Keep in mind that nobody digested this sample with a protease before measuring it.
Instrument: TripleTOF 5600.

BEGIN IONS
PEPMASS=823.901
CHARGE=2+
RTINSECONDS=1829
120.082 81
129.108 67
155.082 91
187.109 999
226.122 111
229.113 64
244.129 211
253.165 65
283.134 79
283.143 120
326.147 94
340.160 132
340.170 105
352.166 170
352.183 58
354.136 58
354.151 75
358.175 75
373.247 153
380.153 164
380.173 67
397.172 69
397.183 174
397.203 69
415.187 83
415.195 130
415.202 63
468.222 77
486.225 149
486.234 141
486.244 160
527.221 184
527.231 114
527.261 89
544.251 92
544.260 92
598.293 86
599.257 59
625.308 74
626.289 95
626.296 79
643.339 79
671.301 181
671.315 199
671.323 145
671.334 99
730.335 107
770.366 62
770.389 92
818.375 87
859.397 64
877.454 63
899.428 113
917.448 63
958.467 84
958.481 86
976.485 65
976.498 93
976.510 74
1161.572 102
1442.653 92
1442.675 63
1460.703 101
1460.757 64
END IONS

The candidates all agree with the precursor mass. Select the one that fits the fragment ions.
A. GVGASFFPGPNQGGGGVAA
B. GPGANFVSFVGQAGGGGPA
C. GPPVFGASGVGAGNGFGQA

GPGANFVSFVGQAGGGGPA, candidate B. Counting the matched b and y ions gives 2 for A, 15 for B and 2 for C.

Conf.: high
What each peak is: 120.082 is immonium F, 155.082 is b2, 187.109 is y2, 244.129 is y3, 283.143 is b4, 340.160 is int. PGAN, 358.175 is y5, 380.153 is b5-NH3, 397.183 is b5, 415.195 is y6, 486.234 is y7, 527.221 is b6-NH3, 544.251 is b6, 625.308 is b7-H2O, 626.296 is b7-NH3, 671.315 is y9, 770.389 is y10, 859.397 is b9-H2O, 917.448 is y11, 958.481 is b10-H2O, 976.485 is b10, 1161.572 is b12, 1442.675 is b17-H2O, 1460.703 is b17